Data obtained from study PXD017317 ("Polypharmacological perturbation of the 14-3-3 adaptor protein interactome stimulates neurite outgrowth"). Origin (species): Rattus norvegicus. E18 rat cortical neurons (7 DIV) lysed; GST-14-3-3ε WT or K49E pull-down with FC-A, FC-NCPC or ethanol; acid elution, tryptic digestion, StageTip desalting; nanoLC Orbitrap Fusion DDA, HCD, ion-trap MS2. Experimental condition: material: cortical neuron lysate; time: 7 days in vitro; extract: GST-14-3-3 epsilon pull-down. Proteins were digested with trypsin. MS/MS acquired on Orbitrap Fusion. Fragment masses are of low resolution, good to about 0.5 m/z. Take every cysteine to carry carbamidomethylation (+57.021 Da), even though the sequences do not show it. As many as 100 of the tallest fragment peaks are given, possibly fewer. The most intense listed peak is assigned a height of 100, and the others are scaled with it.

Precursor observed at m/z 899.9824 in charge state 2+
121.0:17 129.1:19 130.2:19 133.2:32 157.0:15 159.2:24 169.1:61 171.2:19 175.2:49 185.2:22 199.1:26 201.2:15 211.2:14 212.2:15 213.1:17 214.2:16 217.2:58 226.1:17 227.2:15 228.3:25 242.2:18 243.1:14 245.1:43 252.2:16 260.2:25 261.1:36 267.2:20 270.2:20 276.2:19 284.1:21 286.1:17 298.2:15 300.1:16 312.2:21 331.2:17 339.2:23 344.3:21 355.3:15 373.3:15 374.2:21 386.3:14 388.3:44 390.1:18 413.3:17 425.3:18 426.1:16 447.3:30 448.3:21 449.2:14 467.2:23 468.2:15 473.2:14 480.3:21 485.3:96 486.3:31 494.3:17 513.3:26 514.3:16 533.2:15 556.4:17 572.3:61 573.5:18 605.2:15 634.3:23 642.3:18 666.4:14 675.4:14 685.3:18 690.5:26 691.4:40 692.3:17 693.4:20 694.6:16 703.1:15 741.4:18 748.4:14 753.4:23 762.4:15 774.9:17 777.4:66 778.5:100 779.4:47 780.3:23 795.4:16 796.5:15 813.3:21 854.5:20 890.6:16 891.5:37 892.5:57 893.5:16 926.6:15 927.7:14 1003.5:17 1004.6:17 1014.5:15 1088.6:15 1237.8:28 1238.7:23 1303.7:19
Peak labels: 331.2 (y3 +PSK), 388.3 (y4 +G), 485.3 (y5 +P), 572.3 (y6 +S), 685.3 (y7 +I), 926.6 (y9 +LQ), 1237.8 (y12 +PTL), 245.1 (b2 +IM), 374.2 (b3 +E), 130.2 (y1-NH3), 795.4 (y8-H2O), 217.2 (a2), 447.3 (a4), 891.5 (precursor-H2O++), 486.3 (y5 isotope), 573.5 (y6 isotope), 1238.7 (y12 isotope)
Best hit: IMETSPTLLQISPGPSK (99%)
Calculated mass: 1797.9546 Da
Precursor error: -2.4 ppm
Bonds covered: 9 of 16
Protein: Rab11 family-interacting protein 5 (Rab11fip5, A0A0G2K1W1)
Protein's organism: Rattus norvegicus
Measured neutral mass: 1797.950 Da
Residues the ladder does not order: I1-M2, T4-S5, P6-L8, L9-Q10, P15-K17